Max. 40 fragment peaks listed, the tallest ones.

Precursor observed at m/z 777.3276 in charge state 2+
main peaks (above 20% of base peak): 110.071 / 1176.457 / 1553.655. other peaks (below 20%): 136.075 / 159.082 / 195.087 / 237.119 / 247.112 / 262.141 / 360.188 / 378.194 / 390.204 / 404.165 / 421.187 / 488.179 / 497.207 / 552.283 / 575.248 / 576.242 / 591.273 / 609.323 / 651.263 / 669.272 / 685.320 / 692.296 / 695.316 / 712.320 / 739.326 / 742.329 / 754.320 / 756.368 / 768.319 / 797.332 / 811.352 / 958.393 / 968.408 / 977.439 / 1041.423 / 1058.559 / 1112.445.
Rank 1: YTIAM(ox)M(ox)GYAEEDK
Confidence: 0.99
PTMs: oxidation on M5 and oxidation on M6; Error: -1.2 ppm; Cleavages seen: 6 of 12; Order not shown by the fragments: Y1-I3, A4-M5, A9-E11, D12-K13
Ion assignments: y2 262.141, y5 591.273, y6 754.320, y7 811.352, y8 958.393, y10 1176.457, y9-CH4SO 1041.423, b2-H2O 247.112, b3-H2O 360.188, a2 237.119, p-H2O(2+) 768.319, p 1553.655, imm Y 136.075

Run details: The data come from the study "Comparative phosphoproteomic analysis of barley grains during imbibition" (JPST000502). Embryos from imbibed half-grains were extracted in 8 M urea, digested with Lys-C and trypsin, and SDB-XC desalted. Phosphopeptides were enriched by HAMMOC titania tips and analysed by LC-MS/MS on a TripleTOF 5600. The sample: organism: Hordeum vulgare; strain: Golden Promise; material: embryo; extract: phosphopeptide enrichment (HAMMOC, titania). Cleavage enzyme: trypsin. Instrument | TripleTOF 5600.